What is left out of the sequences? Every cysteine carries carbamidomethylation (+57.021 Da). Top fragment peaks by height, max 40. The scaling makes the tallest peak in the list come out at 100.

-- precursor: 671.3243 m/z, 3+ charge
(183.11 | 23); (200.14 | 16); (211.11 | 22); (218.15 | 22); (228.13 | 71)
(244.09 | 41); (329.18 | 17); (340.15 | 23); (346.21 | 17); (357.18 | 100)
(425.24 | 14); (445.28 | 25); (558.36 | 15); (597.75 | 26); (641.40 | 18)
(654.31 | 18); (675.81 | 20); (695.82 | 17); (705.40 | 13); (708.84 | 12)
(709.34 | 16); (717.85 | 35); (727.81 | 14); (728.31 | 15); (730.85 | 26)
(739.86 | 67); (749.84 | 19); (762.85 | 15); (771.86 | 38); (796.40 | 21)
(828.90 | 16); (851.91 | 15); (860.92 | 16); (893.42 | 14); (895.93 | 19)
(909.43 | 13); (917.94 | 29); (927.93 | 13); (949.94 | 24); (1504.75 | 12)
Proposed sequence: INELPTEETEIM[Oxidation]IVQAK with a calcium ion in place of two protons (+37.947 Da); the site is not settled
Chance of being right: 90%
Alternative assignments: none
Taxon: Homo sapiens
Measured neutral mass: 2010.951 Da
Peak assignments:
357.18 → b3
228.13 → b2
739.86 → y13-CH4SO++
244.09 → int NE
771.86 → y13++
917.94 → y16-CH4SO++
445.28 → y4
949.94 → y16++
340.15 → b3-NH3
218.15 → y2
211.11 → b2-NH3
641.40 → y6-CH4SO
346.21 → y3
329.18 → a3
200.14 → a2
762.85 → y13-H2O++
558.36 → y5
705.40 → y6

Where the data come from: Organism(s): Homo sapiens. The study asks how PRMT2/4-mediated arginine methylation regulates BRD4 in transcription and DNA repair. Myc-BRD4 expressed in HEK293T cells was immunoprecipitated, gel-separated and digested to map arginine methylation sites by LC-MS/MS. Recorded for this sample: strain: HEK293T; material: Myc-BRD4 immunoprecipitate gel band; genotype: overexpression of Myc-BRD4. Digestion was done with trypsin. Instrument: Orbitrap Fusion Lumos, HCD.